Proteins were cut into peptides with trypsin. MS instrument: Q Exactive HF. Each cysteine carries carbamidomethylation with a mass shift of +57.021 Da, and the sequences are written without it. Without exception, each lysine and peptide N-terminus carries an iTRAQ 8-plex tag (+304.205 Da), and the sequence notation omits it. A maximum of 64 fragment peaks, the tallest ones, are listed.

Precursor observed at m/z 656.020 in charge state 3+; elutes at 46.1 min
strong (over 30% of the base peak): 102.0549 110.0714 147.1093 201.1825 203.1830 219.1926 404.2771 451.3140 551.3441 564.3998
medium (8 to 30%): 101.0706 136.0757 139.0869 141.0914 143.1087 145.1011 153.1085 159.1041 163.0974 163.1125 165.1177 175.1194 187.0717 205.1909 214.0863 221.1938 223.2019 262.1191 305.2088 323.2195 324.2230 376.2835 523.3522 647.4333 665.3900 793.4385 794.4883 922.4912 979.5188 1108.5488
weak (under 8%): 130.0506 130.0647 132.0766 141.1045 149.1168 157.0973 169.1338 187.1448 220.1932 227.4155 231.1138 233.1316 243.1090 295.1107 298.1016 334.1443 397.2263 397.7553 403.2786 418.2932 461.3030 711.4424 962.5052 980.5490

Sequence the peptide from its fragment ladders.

Charge 3+ and m/z 656.020 put the neutral mass of the precursor at 1965.038 Da.

y series | from C-terminus | start H2O + H+ (19.018):
y1 451.3140: +432.2962 = K(+304.21)
y2 564.3998: +113.0858 = L/I
y3 711.4424: +147.0426 = M(+15.99)
Step from the last y ion to MH+: 1254.60 = an unassigned stretch

b-ion series, N-terminus onward, starting at 1.007 (a proton):
b1 404.2771: +403.2698 = V with the terminal +304.21
b2 551.3441: +147.0670 = F
b3 665.3900: +114.0459 = N
b4 793.4385: +128.0485 = Q
b5 922.4912: +129.0527 = E
b6 979.5188: +57.0276 = G
b7 1108.5488: +129.0300 = E

Across the two ladders, b 1108.5488 to the complement of y 711.4424: 147.06 = F

The match is VFNQEGEFM[Oxidation]LK (calculated mass 1965.049 Da). Telling L from I takes more than these masses.

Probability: 99%
Annotation: 404.2771 b1 | 451.3140 y1 | 564.3998 y2 | 551.3441 b2 | 102.0549 imm E | 305.2088 cleaved tag | 665.3900 b3 | 1108.5488 b7 | 793.4385 b4 | 101.0706 imm Q | 376.2835 a1 | 647.4333 y3-CH4SO | 523.3522 a2 | 979.5188 b6 | 922.4912 b5 | 711.4424 y3